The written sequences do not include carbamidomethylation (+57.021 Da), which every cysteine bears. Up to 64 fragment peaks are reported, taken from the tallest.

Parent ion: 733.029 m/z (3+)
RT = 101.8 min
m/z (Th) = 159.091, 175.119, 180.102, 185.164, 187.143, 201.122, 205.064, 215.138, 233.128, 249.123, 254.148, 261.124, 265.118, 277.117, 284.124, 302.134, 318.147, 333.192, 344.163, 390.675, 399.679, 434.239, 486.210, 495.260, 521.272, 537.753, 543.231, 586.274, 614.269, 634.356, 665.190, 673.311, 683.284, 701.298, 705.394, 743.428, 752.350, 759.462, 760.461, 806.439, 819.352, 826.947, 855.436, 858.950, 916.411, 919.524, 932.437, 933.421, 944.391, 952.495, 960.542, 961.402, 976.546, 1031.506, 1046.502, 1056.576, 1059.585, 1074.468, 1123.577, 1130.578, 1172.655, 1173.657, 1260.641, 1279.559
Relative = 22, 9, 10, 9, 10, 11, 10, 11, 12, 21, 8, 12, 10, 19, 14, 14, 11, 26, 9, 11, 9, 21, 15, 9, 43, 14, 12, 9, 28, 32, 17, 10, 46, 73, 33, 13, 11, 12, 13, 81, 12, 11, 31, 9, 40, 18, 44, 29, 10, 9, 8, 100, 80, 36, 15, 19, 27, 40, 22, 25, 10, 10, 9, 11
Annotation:
- 159.09: Imm-W
- 187.14: internal LT-CO
- 201.12: internal LS
- 205.06: internal M(ox)G
- 215.14: internal LT
- 233.13: internal PY-CO
- 261.12: internal PY
- 318.15: internal LM(ox)G
- 333.19: y2
- 390.68: b8-H2O++
- 399.68: b8++
- 434.24: y3
- 486.21: b4
- 521.27: y4
- 537.75: b10++
- 543.23: b5
- 586.27: a6
- 614.27: b6
- 634.36: y5
- 683.28: b7-H2O
- 701.30: b7
- 705.39: y6
- 806.44: y7
- 919.52: y8
- 944.39: b9-NH3
- 976.55: y9
- 1059.59: y10-CH4SO
- 1123.58: y10
Call: NAYHGASPYLM(ox)GLTALSTWK (firm)
Modified residues: oxidation on M11
Chemical formula: C100H149N25O29S
Monoisotopic mass: 2196.0674 Da
Intensity explained: 51%
Cleavages seen: 14 of 19
Protein: Alanine--glyoxylate aminotransferase 2, mitochondrial (MEDL_64462, A0A8S3VH07)
Location: 179-198
Observed mass: 2196.065 Da

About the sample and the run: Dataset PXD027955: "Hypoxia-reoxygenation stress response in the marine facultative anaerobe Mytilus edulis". The biological material was derived from Mytilus edulis. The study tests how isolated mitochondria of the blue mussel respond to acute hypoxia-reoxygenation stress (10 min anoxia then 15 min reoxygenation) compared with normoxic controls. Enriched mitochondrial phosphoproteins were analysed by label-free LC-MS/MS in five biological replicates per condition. Recorded for this sample: material: digestive gland mitochondria; extract: phosphoprotein enrichment; treatment: normoxic control. Proteins were cut into peptides with trypsin. Instrument of acquisition: Q Exactive.